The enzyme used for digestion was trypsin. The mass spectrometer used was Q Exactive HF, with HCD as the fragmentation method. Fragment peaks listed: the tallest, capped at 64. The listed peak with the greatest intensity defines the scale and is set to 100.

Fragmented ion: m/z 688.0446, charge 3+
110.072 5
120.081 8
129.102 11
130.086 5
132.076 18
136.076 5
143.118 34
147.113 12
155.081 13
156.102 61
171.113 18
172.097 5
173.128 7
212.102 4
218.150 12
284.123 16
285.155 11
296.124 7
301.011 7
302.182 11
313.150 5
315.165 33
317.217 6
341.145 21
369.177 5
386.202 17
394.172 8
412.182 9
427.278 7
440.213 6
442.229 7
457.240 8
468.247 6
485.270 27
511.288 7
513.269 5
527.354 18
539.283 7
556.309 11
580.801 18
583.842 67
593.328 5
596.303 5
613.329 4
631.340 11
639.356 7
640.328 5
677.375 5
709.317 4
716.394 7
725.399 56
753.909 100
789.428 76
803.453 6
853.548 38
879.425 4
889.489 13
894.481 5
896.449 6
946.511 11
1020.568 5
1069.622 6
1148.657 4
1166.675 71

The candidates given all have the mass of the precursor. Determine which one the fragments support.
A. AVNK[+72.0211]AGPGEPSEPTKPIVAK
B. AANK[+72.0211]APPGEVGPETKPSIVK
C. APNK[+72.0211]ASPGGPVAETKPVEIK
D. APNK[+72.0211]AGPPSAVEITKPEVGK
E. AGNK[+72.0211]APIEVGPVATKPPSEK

The peptide is AVNK[+72.0211]AGPGEPSEPTKPIVAK (A). b and y ions that find a matching peak: 20 for A, 3 for B, 1 for C, 2 for D and 1 for E.

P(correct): 90%
Identified fragments:
129.102  y1-H2O
130.086  y1-NH3
143.118  a2
147.113  y1
155.081  GP internal
171.113  b2
212.102  GPG internal
218.150  y2
284.123  PGE internal
285.155  b3
315.165  NK[+72.0211] internal
317.217  y3
341.145  GPGE internal
386.202  NK[+72.0211]A internal
427.278  y8++
440.213  b9-NH3++
468.247  b4-NH3
485.270  b4
527.354  y5
539.283  b5-NH3
556.309  b5
583.842  y11++
593.328  y17+++
596.303  b6-NH3
613.329  b6
631.340  y18+++
639.356  y12-H2O++
640.328  PSEPTK internal
716.394  y14-H2O++
725.399  y14++
753.909  y15++
789.428  y16++
853.548  y8
879.425  b9-NH3
889.489  y17++
896.449  b9
946.511  y18++
1069.622  y10
1148.657  y11-H2O
1166.675  y11